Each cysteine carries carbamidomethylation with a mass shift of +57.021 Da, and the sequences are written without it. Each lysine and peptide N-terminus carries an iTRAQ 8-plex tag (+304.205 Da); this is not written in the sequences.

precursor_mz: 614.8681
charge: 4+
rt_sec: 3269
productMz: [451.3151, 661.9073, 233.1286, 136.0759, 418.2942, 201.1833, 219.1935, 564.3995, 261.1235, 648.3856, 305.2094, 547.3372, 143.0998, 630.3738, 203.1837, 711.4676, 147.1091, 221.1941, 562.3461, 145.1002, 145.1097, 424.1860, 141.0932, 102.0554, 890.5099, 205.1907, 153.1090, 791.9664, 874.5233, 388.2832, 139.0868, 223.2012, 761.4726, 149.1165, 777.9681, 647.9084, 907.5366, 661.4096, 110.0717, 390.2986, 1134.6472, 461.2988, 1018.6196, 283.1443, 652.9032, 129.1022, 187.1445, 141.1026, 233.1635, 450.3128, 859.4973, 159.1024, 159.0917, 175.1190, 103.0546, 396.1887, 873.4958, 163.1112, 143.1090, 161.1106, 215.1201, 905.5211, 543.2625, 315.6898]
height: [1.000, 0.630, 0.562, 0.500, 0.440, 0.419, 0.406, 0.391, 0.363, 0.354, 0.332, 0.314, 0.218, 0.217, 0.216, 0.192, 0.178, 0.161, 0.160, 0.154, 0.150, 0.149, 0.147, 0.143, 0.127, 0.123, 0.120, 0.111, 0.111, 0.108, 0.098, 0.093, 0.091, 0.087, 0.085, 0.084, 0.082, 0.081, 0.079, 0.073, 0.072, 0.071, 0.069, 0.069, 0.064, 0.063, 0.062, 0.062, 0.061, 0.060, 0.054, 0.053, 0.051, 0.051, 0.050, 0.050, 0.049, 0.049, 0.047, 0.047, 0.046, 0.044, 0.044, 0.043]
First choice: IETIEKPYYFIK (confidence 0.99)
PTMs: only the fixed ones | Formula: C97[13C]21H186N23[15N]3O29 | Calculated monoisotopic mass: 2455.4495 Da | Neutral mass: 2455.443 Da | Residues whose order the peaks leave open: P7-Y8
Annotated peaks: immonium E at 102.0554; immonium Y at 136.0759; internal PY-28 at 233.1286; internal PY at 261.1235; tag ion at 305.2094; a1 at 390.2986; b1 at 418.2942; internal PYY at 424.1860; y1 at 451.3151; b2 at 547.3372; internal EK at 562.3461; y2 at 564.3995; b3-18 at 630.3738; b3 at 648.3856; b6-18(2+) at 652.9032; b6(2+) at 661.9073; y3 at 711.4676; b4 at 761.4726; b8(2+) at 791.9664; b9(2+) at 873.4958; y4 at 874.5233; b5 at 890.5099; y6 at 1134.6472

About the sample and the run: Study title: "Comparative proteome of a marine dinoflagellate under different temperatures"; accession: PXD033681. The sample was prepared from Prorocentrum donghaiense. Sample details: material: cells; medium: K medium in filtered seawater (30 psu); itraq mix: 19, 22, 25 and 28 °C, two biological replicates each. Peptides were generated by digestion with trypsin. Instrument and fragmentation method: Q Exactive, HCD.